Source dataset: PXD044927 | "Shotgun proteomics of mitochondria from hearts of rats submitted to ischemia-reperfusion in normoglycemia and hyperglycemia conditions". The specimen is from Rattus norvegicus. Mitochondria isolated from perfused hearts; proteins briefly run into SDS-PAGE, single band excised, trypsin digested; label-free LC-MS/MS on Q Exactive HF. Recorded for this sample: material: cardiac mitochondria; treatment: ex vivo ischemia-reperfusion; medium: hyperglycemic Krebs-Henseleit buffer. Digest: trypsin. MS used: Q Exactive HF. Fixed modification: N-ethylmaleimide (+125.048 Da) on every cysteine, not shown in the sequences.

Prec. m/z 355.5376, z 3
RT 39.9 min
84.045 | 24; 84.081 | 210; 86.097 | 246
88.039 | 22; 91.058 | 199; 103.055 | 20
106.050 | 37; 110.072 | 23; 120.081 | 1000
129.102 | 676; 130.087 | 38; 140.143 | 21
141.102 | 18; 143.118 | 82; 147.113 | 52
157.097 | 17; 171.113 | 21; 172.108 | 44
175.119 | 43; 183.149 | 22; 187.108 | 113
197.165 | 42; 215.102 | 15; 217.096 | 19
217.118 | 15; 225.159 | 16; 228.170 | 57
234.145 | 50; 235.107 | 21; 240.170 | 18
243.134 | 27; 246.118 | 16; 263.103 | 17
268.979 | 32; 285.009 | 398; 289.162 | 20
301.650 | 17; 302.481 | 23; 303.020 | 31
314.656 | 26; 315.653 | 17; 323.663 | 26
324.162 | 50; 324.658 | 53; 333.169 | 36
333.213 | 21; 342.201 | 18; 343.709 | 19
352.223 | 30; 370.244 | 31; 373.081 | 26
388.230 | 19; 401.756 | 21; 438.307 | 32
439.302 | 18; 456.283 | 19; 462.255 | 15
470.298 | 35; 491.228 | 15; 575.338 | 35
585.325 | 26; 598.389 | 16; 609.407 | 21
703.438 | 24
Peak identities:
y1 106.050
y2 234.145
y3 333.213
y4 462.255
y5 575.338
y6 703.438
y6^2+ 352.223
y7^2+ 401.756
b2 263.103
y1-H2O 88.039
y2-NH3 217.118
y6-NH3^2+ 343.709
a2 235.107
int. IEV 342.201
int. DVKI 456.283
int. VKIE 470.298
E-H2O immonium 84.045
K-NH3 immonium 84.081
L/I immonium 86.097
F immonium 120.081
Likeliest peptide: FDVKIEVKS (firm, 99%)
Calculated monoisotopic mass: 1063.5914 Da; Precursor mass error: -0.4 ppm; Explained intensity: 43%; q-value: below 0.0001; Source protein: Sodium/potassium-transporting ATPase subunit beta-1 (Atp1b1, P07340); Residues: 296-304; Observed mass: 1063.591 Da; Residues the ladder does not order: F1-D2